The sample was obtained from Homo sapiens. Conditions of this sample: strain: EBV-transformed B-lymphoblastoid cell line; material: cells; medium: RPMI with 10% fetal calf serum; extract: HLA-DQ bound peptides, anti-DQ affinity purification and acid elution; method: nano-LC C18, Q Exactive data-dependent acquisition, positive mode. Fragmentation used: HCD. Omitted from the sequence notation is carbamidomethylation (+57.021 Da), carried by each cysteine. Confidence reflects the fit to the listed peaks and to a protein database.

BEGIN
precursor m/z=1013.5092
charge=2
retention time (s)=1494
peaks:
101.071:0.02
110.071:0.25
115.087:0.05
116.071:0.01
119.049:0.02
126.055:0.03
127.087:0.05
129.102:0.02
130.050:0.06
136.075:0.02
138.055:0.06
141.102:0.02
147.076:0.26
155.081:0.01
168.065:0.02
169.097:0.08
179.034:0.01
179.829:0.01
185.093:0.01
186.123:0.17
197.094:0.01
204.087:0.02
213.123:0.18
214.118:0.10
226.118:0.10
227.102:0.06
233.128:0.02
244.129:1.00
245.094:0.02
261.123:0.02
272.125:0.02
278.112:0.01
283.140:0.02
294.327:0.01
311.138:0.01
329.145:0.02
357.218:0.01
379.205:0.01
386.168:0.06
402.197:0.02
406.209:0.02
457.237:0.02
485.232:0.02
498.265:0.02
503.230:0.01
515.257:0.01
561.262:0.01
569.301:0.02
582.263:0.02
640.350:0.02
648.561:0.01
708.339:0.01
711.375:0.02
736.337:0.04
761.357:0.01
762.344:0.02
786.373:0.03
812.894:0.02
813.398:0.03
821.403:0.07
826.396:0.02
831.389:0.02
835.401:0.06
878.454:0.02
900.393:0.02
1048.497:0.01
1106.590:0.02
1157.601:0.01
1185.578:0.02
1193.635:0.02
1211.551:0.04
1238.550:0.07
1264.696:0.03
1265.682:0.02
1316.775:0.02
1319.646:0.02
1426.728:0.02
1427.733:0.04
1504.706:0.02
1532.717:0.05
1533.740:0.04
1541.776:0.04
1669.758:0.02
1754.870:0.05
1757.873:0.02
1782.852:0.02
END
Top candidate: NVDGVNYASITRNQHIPQ
ID confidence: almost certain
Competing matches: none in contention
Mods: none
Formula: C86H136N28O29
Precursor error: +0.5 ppm
Bonds covered: 12 of 17
Protein match: Cathepsin Z (CTSZ, Q9UBR2)
Position in protein: 70-87
Protein's organism: Homo sapiens
Assigned peaks: 147.076 [y1], 244.129 [y2], 357.218 [y3], 1106.590 [y9], 1193.635 [y10], 1264.696 [y11], 1427.733 [y12], 1541.776 [y13], 214.118 [b2], 329.145 [b3], 386.168 [b4], 485.232 [b5], 762.344 [b7], 1532.717 [b14], 835.401 [b15++], 130.050 [y1-NH3], 226.118 [y2-H2O], 227.102 [y2-NH3], 197.094 [b2-NH3], 311.138 [b3-H2O], 582.263 [b6-NH3], 826.396 [b15-H2O++], 186.123 [a2], 457.237 [a5], 272.125 [int. VDG], 278.112 [int. NY], 379.205 [int. QHI], 101.071 [imm. Q], 110.071 [imm. H], 136.075 [imm. Y]